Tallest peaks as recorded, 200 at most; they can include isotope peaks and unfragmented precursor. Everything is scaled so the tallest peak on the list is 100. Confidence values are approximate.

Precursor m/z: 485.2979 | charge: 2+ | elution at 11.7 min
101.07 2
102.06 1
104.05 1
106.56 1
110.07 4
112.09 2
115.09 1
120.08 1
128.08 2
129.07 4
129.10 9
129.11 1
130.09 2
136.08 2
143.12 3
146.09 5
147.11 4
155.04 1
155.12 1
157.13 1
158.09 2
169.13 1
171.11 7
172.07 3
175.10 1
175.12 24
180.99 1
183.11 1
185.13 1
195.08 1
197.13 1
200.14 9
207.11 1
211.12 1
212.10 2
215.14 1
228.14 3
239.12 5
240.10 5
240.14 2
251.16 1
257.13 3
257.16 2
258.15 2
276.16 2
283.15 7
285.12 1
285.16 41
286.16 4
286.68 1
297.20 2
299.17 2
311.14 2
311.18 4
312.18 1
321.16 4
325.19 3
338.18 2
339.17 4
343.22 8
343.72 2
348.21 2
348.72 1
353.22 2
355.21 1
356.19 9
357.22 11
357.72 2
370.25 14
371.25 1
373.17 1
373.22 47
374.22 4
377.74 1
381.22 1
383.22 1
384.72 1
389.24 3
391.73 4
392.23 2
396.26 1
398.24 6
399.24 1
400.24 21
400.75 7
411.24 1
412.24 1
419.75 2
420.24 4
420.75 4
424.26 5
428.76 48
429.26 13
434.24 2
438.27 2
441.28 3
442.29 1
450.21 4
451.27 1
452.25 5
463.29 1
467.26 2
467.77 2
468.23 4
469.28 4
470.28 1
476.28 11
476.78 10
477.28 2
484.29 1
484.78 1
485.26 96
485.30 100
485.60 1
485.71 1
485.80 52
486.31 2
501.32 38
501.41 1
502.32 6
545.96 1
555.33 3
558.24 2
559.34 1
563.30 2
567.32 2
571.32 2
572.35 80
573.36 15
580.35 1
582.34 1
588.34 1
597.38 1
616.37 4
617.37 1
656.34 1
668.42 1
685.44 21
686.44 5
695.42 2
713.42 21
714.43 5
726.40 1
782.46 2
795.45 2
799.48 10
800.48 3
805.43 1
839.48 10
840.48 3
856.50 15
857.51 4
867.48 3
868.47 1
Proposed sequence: LGNLAKPTR (0.99)
Modified residues: none; Calculated mass: 968.5767 Da; Mass error: +4.7 ppm; Share of listed intensity explained: 68%; Bonds covered: 7 of 8; From protein: Chaperonin GroEL (groEL, Q72AL6); Organism: Nitratidesulfovibrio vulgaris; Termini: one end was not made by the enzyme; Order not fixed by the main ion series: P7-T8
Peak annotations:
y1 +R 175.12
y3 +PT 373.22
y4 +K 501.32
y4++ 251.16
y5 +A 572.35
y5++ 286.68
y6 +L 685.44
y6++ 343.22
y7 +N 799.48
y7++ 400.24
y8 +G 856.50
y8++ 428.76
b2 +LG 171.11
b3 +N 285.16
b4 +L 398.24
b5 +A 469.28
b6 +K 597.38
y1-NH3 158.09
y3-H2O 355.21
y3-NH3 356.19
y5-NH3 555.33
y7-NH3 782.46
y7-NH3++ 391.73
y8-NH3 839.48
y8-H2O++ 419.75
y8-NH3++ 420.24
b5-H2O 451.27
b5-NH3 452.25
b6-NH3 580.35
a2 143.12
a3 257.16
a4 370.25
a5 441.28
p++ 485.30
int. LA-CO 157.13
int. GN 172.07
int. LA 185.13
int. AK 200.14
int. NL 228.14
int. AKP 297.20
int. NLA 299.17
immonium R-NH3 112.09
immonium R 129.11
b3 isotope 286.16
y6++ isotope 343.72
a4 isotope 371.25
y3 isotope 374.22
y7-NH3++ isotope 392.23
b4 isotope 399.24
y7++ isotope 400.75
y8++ isotope 429.26
a5 isotope 442.29
p++ isotope 485.80
y4 isotope 502.32
y5 isotope 573.36
y6 isotope 686.44
y7 isotope 800.48
y8-NH3 isotope 840.48
y8 isotope 857.51

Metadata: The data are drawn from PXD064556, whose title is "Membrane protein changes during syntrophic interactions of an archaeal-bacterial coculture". Organisms in this study: Nitratidesulfovibrio vulgaris str. Hildenborough and Methanococcus maripaludis S2. Conditions of this sample: material: whole cells; medium: CCMA medium, anaerobic, 37 °C; time: stationary phase. Enzyme used for proteolysis: trypsin. Mass spectrometer: Orbitrap Exploris 480. Fragmentation method: HCD.